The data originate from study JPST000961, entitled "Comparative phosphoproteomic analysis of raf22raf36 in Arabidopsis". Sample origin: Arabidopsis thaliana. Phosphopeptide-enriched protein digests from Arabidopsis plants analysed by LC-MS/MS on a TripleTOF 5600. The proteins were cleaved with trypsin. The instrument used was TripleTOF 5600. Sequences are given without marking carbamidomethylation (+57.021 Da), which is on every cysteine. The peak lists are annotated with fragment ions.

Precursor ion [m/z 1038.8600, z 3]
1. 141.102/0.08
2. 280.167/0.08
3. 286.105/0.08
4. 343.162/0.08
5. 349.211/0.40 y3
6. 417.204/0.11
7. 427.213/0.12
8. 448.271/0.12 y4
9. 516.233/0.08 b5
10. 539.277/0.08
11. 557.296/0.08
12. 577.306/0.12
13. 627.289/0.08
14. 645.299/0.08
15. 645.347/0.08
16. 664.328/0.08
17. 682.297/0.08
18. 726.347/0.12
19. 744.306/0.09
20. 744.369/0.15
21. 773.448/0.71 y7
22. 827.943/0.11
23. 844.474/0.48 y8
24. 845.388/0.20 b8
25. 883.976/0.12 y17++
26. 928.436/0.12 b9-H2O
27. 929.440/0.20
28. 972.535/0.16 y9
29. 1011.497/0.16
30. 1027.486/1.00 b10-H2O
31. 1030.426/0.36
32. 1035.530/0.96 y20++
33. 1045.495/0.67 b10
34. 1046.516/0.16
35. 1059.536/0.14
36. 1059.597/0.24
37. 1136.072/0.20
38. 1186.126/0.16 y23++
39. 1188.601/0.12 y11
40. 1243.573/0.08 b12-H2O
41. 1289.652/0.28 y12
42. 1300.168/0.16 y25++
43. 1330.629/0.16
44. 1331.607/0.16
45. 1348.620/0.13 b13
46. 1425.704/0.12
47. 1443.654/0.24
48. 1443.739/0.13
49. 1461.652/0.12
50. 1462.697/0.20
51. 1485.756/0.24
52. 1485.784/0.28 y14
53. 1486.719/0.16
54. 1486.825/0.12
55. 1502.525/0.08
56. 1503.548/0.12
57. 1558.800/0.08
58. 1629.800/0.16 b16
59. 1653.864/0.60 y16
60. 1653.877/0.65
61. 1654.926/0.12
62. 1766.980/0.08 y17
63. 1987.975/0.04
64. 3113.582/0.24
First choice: AVESEEVTTVSESLPAPVTESQAPVEVTTK
Probability correct: 0.90
Formula: C133H220N32O53
Calculated monoisotopic mass: 3113.5504 Da
Precursor error: +2.5 ppm
Explained intensity: 54%
Cleavages seen: 14 of 29
Protein match: Cytosolic calcium-binding protein 1 (CCaP1, Q9SXE9)
Protein positions: 24-53
Precursor neutral mass: 3113.558 Da